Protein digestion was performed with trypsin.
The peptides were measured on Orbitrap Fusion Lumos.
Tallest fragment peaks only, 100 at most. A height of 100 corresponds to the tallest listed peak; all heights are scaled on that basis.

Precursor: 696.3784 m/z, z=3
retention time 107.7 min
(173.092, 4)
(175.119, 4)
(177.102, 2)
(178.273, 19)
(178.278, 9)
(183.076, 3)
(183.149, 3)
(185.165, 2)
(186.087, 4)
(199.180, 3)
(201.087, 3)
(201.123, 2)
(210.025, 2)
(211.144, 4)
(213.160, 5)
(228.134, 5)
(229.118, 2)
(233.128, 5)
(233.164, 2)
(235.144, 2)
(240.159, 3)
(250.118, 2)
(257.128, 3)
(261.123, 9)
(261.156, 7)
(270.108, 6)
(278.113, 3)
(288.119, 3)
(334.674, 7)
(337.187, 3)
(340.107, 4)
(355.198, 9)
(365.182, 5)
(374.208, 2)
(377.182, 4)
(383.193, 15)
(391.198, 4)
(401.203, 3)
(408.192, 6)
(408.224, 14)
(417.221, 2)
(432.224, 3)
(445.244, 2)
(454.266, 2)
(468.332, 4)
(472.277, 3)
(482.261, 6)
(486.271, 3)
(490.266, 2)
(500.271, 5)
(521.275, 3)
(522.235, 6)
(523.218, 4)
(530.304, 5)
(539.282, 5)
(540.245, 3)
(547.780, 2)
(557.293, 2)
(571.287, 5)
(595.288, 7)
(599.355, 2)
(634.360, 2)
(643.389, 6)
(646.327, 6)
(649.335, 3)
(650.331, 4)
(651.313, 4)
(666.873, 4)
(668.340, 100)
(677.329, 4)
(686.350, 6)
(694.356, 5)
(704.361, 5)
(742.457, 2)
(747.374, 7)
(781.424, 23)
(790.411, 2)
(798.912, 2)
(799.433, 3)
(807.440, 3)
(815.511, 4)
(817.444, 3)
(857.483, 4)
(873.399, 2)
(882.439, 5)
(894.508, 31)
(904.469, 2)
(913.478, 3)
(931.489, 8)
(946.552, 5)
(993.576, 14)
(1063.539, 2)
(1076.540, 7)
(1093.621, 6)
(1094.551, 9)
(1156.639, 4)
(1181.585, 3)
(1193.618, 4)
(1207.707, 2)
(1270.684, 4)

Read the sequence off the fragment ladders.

The 3+ precursor ion, m/z 696.3784, has neutral mass 2086.113 Da.

y ladder, read from the C-terminal end, beginning with water plus a proton (19.018):
y2 261.156: +242.138 = perhaps E + L/I, or K + N (order unknown)
y3 408.224: +147.068 = F
y4 571.287: +163.063 = Y
y5 668.340: +97.053 = P
y6 781.424: +113.084 = L/I
y7 894.508: +113.084 = L/I
y8 993.576: +99.068 = V
y9 1156.639: +163.063 = Y
y10 1270.684: +114.045 = N
From the last y ion to the intact peptide (MH+): 816.44 = unidentified residues

With a proton (1.007) as the starting point, the b ladder from the N-terminus reads:
b2 201.087: +200.080 = perhaps A + E (order unknown)
b3 288.119: +87.032 = S
b4 401.203: +113.084 = L/I
b5 500.271: +99.068 = V
b6 557.293: +57.022 = G
b7 704.361: +147.068 = F
b8 817.444: +113.083 = L/I
b9 931.489: +114.045 = N
b10 1094.551: +163.062 = Y
b11 1193.618: +99.067 = V

Together the steps give [200.080 Da]SLVGFLNYVLLPYF[242.138 Da], with each open stretch written as its mass. Each L may be isoleucine.

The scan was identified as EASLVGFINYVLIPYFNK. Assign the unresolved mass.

EA accounts for the 200.080 gap (calc. 200.080).
NK accounts for the 242.138 gap (calc. 242.138).
Calculated mass 2086.114 Da; observed 2086.113 Da.

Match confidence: near certain, 99%
Assigned peaks: 261.156 y2 +NK, 408.224 y3 +F, 571.287 y4 +Y, 668.340 y5 +P, 334.674 y5²⁺, 781.424 y6 +I, 894.508 y7 +L, 993.576 y8 +V, 1156.639 y9 +Y, 1270.684 y10 +N, 201.087 b2 +EA, 288.119 b3 +S, 401.203 b4 +L, 500.271 b5 +V, 557.293 b6 +G, 704.361 b7 +F, 817.444 b8 +I, 931.489 b9 +N, 1094.551 b10 +Y, 1193.618 b11 +V, 391.198 y3-NH3, 651.313 y5-NH3, 183.076 b2-H2O, 270.108 b3-H2O, 383.193 b4-H2O, 482.261 b5-H2O, 539.282 b6-H2O, 686.350 b7-H2O, 799.433 b8-H2O, 913.478 b9-H2O, 1076.540 b10-H2O, 173.092 a2, 472.277 a5, 183.149 internal-IP-CO, 185.165 internal-LV-CO, 201.123 internal-SL, 211.144 internal-IP, 213.160 internal-LV, 228.134 internal-IN, 233.128 internal-PY-CO, 250.118 internal-NY-CO, 261.123 internal-PY, 278.113 internal-NY, 374.208 internal-IPY, 377.182 internal-NYV, 408.192 internal-PYF, 432.224 internal-GFIN, 490.266 internal-INYV, 521.275 internal-IPYF, 522.235 internal-PYFN